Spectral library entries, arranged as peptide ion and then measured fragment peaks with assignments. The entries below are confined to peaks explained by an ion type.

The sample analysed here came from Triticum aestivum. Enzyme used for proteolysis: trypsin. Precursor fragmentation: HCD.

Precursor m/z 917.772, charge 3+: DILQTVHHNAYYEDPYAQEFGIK
[110.07 12] "imm(H)"
[120.08 6] "imm(F)"
[129.10 9] "y1-H2O"
[130.09 7] "y1-NH3"
[136.08 45] "imm(Y)"
[147.11 14] "y1"
[201.12 100] "a2"
[229.12 55] "b2"
[233.13 13] "PY-CO internal"
[242.15 14] "LQ internal"
[252.11 4] "HN internal"
[261.12 7] "PY internal"
[275.13 6] "HH internal"
[317.22 11] "y3"
[332.16 5] "PYA internal"
[342.20 11] "b3"
[343.20 4] "LQT internal"
[408.14 7] "YED internal"
[464.29 22] "y4"
[526.78 14] "y9++"
[529.77 28] "b9++"
[553.30 5] "b5-H2O"
[565.29 51] "b10++"
[593.33 15] "y5"
[646.82 14] "b11++"
[704.36 5] "y6-NH3"
[721.39 14] "y6"
[736.34 8] "PYAQEF internal"
[792.43 31] "y7"
[807.44 6] "b7"
[850.39 14] "b14++"
[944.50 8] "b8"
[955.49 18] "y8"
[1052.54 83] "y9"
[1058.54 5] "b9"
[1129.58 9] "b10"
[1167.57 20] "y10"
[1292.64 9] "b11"
[1296.61 13] "y11"
[1459.68 12] "y12"
[1622.75 5] "y13"
[1699.78 7] "b14"
Conf.: confident

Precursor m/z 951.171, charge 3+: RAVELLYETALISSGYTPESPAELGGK
[129.10 34] "y1-H2O"
[130.09 14] "y1-NH3"
[136.08 62] "imm(Y)"
[147.11 36] "y1"
[173.13 11] "IS-CO internal"
[201.12 9] "IS internal"
[227.10 8] "PE internal"
[261.16 29] "y3"
[265.12 8] "YT internal"
[314.14 14] "PES internal"
[322.14 8] "GYT internal"
[374.24 17] "y4"
[487.77 10] "b8++"
[492.76 14] "y10++"
[529.29 56] "b9-H2O++"
[538.30 22] "b9++"
[564.81 66] "b10-H2O++"
[573.81 15] "b10++"
[574.32 14] "y6"
[630.36 16] "b11++"
[671.38 44] "y7"
[682.42 46] "b6"
[758.41 29] "y8"
[845.49 24] "b7"
[887.44 12] "y9"
[966.50 8] "y10-H2O"
[974.53 23] "b8"
[984.50 100] "y10"
[1057.56 16] "b9-H2O"
[1085.55 27] "y11"
[1146.62 71] "b10"
[1231.71 9] "a11"
[1248.60 16] "y12"
[1259.70 66] "b11"
[1305.62 20] "y13"
[1372.78 13] "b12"
[1392.69 18] "y14"
[1479.70 21] "y15"
[1603.87 14] "b15"
Conf.: fairly confident

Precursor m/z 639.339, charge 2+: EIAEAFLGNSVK
[120.08 17] "imm(F)"
[129.10 15] "y1-H2O"
[130.09 6] "y1-NH3"
[147.11 12] "y1"
[157.13 2] "IA-CO internal"
[173.09 11] "AE-CO internal"
[185.13 3] "IA internal"
[191.12 3] "AF-CO internal"
[201.09 36] "AE internal"
[215.14 100] "a2"
[219.12 3] "AF internal"
[225.12 9] "b2-H2O"
[241.09 3] "GNS-H2O internal"
[243.13 21] "b2"
[246.18 5] "y2"
[259.10 3] "GNS internal"
[272.13 16] "AEA internal"
[296.16 14] "b3-H2O"
[314.17 6] "b3"
[333.22 7] "y3"
[348.16 3] "EAF internal"
[419.19 3] "AEAF internal"
[425.20 8] "b4-H2O"
[443.21 3] "b4"
[447.26 6] "y4"
[487.25 3] "y5-NH3"
[496.24 5] "b5-H2O"
[504.28 34] "y5"
[600.33 3] "y6-NH3"
[617.36 28] "y6"
[764.43 31] "y7"
[835.47 33] "y8"
[946.50 6] "y9-H2O"
[964.51 15] "y9"
[1017.54 3] "y10-H2O"
[1018.52 3] "y10-NH3"
[1035.55 32] "y10"
Conf.: confident